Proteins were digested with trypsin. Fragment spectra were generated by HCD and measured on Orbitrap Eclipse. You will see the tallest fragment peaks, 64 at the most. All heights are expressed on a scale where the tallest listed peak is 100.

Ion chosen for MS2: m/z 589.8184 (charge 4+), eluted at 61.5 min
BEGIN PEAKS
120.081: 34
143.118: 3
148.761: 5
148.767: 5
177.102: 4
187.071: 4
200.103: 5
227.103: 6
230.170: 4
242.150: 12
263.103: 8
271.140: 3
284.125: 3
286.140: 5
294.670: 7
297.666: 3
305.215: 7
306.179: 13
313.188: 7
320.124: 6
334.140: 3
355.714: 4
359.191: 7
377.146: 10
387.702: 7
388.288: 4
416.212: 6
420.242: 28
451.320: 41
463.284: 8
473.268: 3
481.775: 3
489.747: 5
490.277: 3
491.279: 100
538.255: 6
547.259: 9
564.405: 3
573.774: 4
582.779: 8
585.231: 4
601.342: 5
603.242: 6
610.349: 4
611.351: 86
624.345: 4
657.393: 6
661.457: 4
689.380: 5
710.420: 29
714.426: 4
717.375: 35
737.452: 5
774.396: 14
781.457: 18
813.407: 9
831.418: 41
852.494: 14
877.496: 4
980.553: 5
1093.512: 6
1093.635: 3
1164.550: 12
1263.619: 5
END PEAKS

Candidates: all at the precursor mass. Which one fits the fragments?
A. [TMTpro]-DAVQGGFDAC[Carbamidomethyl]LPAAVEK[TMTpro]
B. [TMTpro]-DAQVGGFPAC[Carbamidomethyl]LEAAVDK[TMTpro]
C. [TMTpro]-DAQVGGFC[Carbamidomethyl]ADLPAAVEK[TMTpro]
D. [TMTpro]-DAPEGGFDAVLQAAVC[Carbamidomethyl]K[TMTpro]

D, which is [TMTpro]-DAPEGGFDAVLQAAVC[Carbamidomethyl]K[TMTpro].

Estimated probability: 99%
Annotation:
- y1, 451.320
- y2, 611.351
- y2(2+), 306.179
- y3, 710.420
- y3(2+), 355.714
- y4, 781.457
- y5, 852.494
- y6, 980.553
- y7, 1093.635
- b1, 420.242
- b2, 491.279
- b4, 717.375
- b5, 774.396
- b6, 831.418
- b8, 1093.512
- b9, 1164.550
- b10, 1263.619
- y2-17(2+), 297.666
- b2-18, 473.268
- b6-18, 813.407
- a2, 463.284
- a4, 689.380
- internal-EG, 187.071
- internal-QA, 200.103
- internal-PE, 227.103
- internal-LQ, 242.150
- internal-FD, 263.103
- internal-QAA, 271.140
- internal-PEG, 284.125
- internal-DAV, 286.140
- internal-LQA, 313.188
- internal-GFD, 320.124
- internal-FDA, 334.140
- internal-GGFD, 377.146
- internal-PEGGFD, 603.242
- imm F, 120.081
- cleaved tag, 305.215